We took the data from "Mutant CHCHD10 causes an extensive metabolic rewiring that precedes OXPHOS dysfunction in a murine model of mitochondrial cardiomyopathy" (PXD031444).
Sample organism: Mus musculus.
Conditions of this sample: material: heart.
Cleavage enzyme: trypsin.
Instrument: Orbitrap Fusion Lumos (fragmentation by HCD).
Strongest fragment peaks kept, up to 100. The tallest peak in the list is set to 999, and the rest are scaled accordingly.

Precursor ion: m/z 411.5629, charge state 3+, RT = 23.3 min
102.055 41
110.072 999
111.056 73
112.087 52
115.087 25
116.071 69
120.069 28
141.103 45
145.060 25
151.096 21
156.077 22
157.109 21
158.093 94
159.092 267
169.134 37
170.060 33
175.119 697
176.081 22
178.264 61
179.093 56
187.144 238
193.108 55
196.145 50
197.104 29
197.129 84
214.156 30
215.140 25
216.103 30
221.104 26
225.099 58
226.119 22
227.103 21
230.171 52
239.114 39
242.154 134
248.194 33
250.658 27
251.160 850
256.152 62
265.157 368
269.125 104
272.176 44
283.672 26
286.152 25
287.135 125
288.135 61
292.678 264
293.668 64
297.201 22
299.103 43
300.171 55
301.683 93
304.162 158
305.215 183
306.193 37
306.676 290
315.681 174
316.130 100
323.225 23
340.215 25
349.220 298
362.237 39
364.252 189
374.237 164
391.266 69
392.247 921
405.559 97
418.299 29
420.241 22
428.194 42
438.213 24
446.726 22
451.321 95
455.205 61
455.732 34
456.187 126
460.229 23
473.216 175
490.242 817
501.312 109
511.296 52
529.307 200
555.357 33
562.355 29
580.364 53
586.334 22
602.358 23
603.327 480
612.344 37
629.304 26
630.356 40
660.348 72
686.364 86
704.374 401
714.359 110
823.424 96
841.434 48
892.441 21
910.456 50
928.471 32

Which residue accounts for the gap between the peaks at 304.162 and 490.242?
The residue mass of tryptophan (W) is 186.079, which matches the gap of 186.080.

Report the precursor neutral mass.
1231.667 Da, i.e. (m/z − 1.00728) × 3.

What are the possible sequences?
{"(tmtpro)-SHTIWER": "almost certain, 99%"}

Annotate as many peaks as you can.
y(1) at 175.12; y(2) at 304.16; y(3) at 490.24; y(4) at 603.33; y(5) at 704.37; y(6) at 841.43; b(1) at 392.25; b(2) at 529.31; b(2)²⁺ at 265.16; b(3) at 630.36; b(3)²⁺ at 315.68; y(1)-H2O at 157.11; y(1)-NH3 at 158.09; y(2)-H2O at 286.15; y(2)-NH3 at 287.14; y(3)-NH3 at 473.22; y(5)-H2O at 686.36; y(6)-H2O at 823.42; b(2)-H2O at 511.30; b(2)-H2O²⁺ at 256.15; b(3)-H2O at 612.34; b(3)-H2O²⁺ at 306.68; a(1) at 364.25; a(2) at 501.31; a(3) at 602.36; precursor-H2O³⁺ at 405.56; int TI-CO at 187.14; int TI-H2O at 197.13; int TI at 215.14; int HT-H2O at 221.10; int HT at 239.11; int IW-CO at 272.18; int WE-CO at 288.14; int IW at 300.17; int WE at 316.13; imm(E) at 102.06; imm(H) at 110.07; imm(R-NH3) at 112.09; imm(W) at 159.09; tag ion at 305.22

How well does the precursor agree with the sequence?
Calc. m/z 411.5617, error +2.8 ppm.